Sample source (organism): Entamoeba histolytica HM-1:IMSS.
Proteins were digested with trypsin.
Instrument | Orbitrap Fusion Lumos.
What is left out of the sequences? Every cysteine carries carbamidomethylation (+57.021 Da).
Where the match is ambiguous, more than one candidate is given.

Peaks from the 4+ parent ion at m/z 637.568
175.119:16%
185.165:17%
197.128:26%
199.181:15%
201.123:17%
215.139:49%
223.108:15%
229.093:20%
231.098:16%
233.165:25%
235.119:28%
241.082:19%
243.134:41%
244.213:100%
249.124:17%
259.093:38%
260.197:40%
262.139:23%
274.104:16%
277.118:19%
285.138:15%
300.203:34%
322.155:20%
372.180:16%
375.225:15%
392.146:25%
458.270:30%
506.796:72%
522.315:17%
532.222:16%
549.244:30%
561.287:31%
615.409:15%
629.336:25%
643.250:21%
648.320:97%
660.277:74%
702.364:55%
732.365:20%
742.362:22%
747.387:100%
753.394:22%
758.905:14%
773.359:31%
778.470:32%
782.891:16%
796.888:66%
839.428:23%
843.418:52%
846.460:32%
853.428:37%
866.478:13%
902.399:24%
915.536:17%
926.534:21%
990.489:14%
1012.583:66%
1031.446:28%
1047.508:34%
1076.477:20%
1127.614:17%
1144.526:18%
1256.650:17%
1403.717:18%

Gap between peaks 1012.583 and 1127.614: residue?
With a residue mass of 115.027, aspartate (D) matches the gap of 115.031.

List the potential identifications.
KNECQIEEIFEDPHYLLELK (confidence 99%)

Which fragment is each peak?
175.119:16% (?)
185.165:17% (?)
197.128:26% (?)
199.181:15% (?)
201.123:17% (?)
215.139:49% (?)
223.108:15% (?)
229.093:20% (?)
231.098:16% (?)
233.165:25% (?)
235.119:28% (?)
241.082:19% (?)
243.134:41% (?)
244.213:100% (?)
249.124:17% (?)
259.093:38% (?)
260.197:40% (y2+)
262.139:23% (?)
274.104:16% (?)
277.118:19% (?)
285.138:15% (?)
300.203:34% (?)
322.155:20% (?)
372.180:16% (int(IEE))
375.225:15% (?)
392.146:25% (int(FED))
458.270:30% (y7++)
506.796:72% (y8++)
522.315:17% (?)
532.222:16% (b4+)
549.244:30% (?)
561.287:31% (?)
615.409:15% (y5+)
629.336:25% (?)
643.250:21% (b5-NH3+)
648.320:97% (?)
660.277:74% (b5+)
702.364:55% (y11++)
732.365:20% (?)
742.362:22% (?)
747.387:100% (?)
753.394:22% (int(PHYLLE))
758.905:14% (y12++)
773.359:31% (b6+)
778.470:32% (y6+)
782.891:16% (?)
796.888:66% (?)
839.428:23% (?)
843.418:52% (?)
846.460:32% (?)
853.428:37% (?)
866.478:13% (?)
902.399:24% (b7+)
915.536:17% (y7+)
926.534:21% (?)
990.489:14% (?)
1012.583:66% (y8+)
1031.446:28% (b8+)
1047.508:34% (?)
1076.477:20% (?)
1127.614:17% (y9+)
1144.526:18% (b9+)
1256.650:17% (y10+)
1403.717:18% (y11+)

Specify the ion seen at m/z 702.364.
m/z 702.364 is labelled y11++, which refers to the last 11 residues (FEDPHYLLELK), charge 2+.

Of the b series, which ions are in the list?
b4, b5, b6, b7, b8 and b9.

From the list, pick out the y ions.
y2, y5, y6, y7, y8, y9, y10, y11 and y12.